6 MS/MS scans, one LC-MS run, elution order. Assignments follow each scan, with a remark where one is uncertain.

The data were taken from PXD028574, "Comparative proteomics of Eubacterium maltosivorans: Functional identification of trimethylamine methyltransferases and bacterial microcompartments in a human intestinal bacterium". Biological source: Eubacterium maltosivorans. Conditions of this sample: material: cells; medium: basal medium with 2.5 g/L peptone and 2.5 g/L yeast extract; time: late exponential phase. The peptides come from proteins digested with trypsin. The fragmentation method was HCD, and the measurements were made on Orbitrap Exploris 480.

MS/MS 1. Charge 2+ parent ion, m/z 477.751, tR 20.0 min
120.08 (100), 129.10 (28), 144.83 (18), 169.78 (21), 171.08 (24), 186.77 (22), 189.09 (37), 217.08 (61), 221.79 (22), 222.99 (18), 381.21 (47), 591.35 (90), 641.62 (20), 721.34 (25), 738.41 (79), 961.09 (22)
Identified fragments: y3 (381.21); y5 (591.35); y6 (738.41); b2 (217.08); y1-H2O (129.10); a2 (189.09); imm F (120.08)
Matches: {"TDFPIYAK": "very likely, 90%"}
Calculated monoisotopic mass: 953.4858 Da; Matched intensity: 70%; Bonds covered: 3 of 7; Neutral mass: 953.487 Da; Residues whose order the peaks leave open: T1-D2, P4-I5, Y6-K8

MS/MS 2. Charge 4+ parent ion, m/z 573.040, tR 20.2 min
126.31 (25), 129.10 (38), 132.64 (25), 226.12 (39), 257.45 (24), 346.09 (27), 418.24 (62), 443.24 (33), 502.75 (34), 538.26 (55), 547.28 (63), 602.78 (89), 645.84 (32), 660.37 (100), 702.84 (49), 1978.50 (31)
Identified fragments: y4 (418.24); y5 (547.28); y6 (660.37); y8²⁺ (443.24); b10²⁺ (538.26); b11²⁺ (602.78); b13²⁺ (702.84); int PQ (226.12)
Matches: {"VNSMHHQGIAELSPQLEATAR": "very likely, 90%"}
Calculated monoisotopic mass: 2288.1332 Da; Matched intensity: 68%; Bonds covered: 6 of 20; Neutral mass: 2288.131 Da; Residues whose order the peaks leave open: V1-A10, L12-S13, P14-Q15, A18-R21

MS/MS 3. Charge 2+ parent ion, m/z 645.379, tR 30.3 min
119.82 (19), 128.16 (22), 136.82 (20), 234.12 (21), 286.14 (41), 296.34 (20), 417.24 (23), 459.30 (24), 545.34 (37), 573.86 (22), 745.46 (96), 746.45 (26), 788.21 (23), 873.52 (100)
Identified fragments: y5 (545.34); y7 (745.46); y8 (873.52); b4 (417.24); b3-H2O (286.14)
Matches: {"TTTLQTVSGLLR": "very likely, 90%"}
Calculated monoisotopic mass: 1288.7351 Da; Matched intensity: 60%; Bonds covered: 3 of 11; Neutral mass: 1288.743 Da; Residues whose order the peaks leave open: T1-L4, T6-V7, S8-R12

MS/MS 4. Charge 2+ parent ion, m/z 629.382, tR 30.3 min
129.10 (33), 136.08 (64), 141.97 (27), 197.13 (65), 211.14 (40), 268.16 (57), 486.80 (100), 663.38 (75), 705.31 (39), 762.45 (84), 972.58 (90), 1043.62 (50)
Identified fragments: y7 (663.38); y8 (762.45); y10 (972.58); y10²⁺ (486.80); y11 (1043.62); y1-H2O (129.10); b2-H2O (197.13); b3-H2O (268.16); int PL (211.14)
Matches: {"LTAPLVFAGAVAK": "very likely, 90%"}
Calculated monoisotopic mass: 1256.7493 Da; Matched intensity: 82%; Bonds covered: 4 of 12; Neutral mass: 1256.749 Da; Residues whose order the peaks leave open: L1-T2, P4-L5, F7-K13

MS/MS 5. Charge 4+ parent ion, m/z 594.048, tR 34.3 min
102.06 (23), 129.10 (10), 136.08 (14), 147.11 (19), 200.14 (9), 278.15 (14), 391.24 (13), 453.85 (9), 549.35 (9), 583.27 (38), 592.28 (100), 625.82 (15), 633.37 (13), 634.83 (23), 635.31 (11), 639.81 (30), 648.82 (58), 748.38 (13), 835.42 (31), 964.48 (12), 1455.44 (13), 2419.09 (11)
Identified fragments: y1 (147.11); y2 (278.15); y3 (391.24); y5 (633.37); y6 (748.38); y7 (835.42); y8 (964.48); b10²⁺ (592.28); b11²⁺ (648.82); y1-H2O (129.10); b10-H2O²⁺ (583.27); b11-H2O²⁺ (639.81); a1 (102.06)
Matches: {"EAFDRELHANLLESDELLMK": "very likely, 90%"}
Calculated monoisotopic mass: 2372.1682 Da; Matched intensity: 77%; Bonds covered: 9 of 19; Neutral mass: 2372.163 Da; Residues whose order the peaks leave open: E1-N10, E16-L17

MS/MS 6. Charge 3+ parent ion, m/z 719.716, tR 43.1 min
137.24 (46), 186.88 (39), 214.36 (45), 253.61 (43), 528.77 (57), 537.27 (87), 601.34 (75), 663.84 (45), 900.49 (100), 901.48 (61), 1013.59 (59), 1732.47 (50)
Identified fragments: y6 (601.34); y9 (900.49); y10 (1013.59)
Matches: {"QVLTM(+15.99)LAENGALADLLNAGAR": "toss-up, 60%"}
Neutral mass: 2156.126 Da